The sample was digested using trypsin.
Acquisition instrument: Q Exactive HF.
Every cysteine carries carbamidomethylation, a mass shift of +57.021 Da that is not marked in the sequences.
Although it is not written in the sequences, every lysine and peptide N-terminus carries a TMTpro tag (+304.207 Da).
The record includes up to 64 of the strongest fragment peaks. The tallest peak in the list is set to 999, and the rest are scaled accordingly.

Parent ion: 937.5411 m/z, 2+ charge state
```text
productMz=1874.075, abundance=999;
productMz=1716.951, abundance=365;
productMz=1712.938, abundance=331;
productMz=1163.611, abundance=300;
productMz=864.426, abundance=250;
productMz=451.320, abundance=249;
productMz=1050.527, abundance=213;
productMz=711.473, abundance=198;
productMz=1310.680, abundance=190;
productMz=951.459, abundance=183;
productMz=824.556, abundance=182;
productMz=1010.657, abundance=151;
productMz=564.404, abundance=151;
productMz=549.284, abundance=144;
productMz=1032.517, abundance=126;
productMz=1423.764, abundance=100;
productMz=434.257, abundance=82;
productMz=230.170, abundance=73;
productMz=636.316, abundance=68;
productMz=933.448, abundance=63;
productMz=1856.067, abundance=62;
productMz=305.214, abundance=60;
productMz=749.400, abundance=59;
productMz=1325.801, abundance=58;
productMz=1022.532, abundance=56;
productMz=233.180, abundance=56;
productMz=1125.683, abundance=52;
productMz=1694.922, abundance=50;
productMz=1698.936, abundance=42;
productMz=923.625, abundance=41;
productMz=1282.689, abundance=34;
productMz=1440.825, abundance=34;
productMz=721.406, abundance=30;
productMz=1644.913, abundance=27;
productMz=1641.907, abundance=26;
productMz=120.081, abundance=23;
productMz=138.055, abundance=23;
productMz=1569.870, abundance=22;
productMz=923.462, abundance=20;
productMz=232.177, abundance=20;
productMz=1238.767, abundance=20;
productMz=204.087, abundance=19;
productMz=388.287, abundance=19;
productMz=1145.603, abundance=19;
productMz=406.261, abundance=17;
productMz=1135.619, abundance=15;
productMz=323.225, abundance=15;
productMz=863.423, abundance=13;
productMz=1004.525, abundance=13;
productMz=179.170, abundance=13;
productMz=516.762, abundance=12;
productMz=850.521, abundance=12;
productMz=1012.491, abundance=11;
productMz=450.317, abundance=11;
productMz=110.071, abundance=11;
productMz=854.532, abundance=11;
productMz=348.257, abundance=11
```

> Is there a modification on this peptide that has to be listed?
No, there is none to report.

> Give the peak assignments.
| m/z | ion |
|---|---|
| 451.320 | y1 +K |
| 564.404 | y2 +L |
| 711.473 | y3 +F |
| 824.556 | y4 +L |
| 923.625 | y5 +V |
| 1010.657 | y6 +S |
| 1125.683 | y7 +D |
| 1238.767 | y8 +L |
| 1325.801 | y9 +S |
| 1440.825 | y10 +D |
| 434.257 | b1 +E |
| 549.284 | b2 +D |
| 636.316 | b3 +S |
| 749.400 | b4 +L |
| 864.426 | b5 +D |
| 951.459 | b6 +S |
| 1050.527 | b7 +V |
| 1163.611 | b8 +L |
| 1310.680 | b9 +F |
| 1423.764 | b10 +L |
| 933.448 | b6-18 |
| 1032.517 | b7-18 |
| 1145.603 | b8-18 |
| 406.261 | a1 |
| 721.406 | a4 |
| 923.462 | a6 |
| 1022.532 | a7 |
| 1135.619 | a8 |
| 1282.689 | a9 |
| 1874.075 | prec |
| 120.081 | immonium F |
| 305.214 | cleaved tag |

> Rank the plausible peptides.
EDSLDSVLFLK
Match confidence: 0.99

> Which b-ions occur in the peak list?
b1, b2, b3, b4, b5, b6, b7, b8, b9 and b10.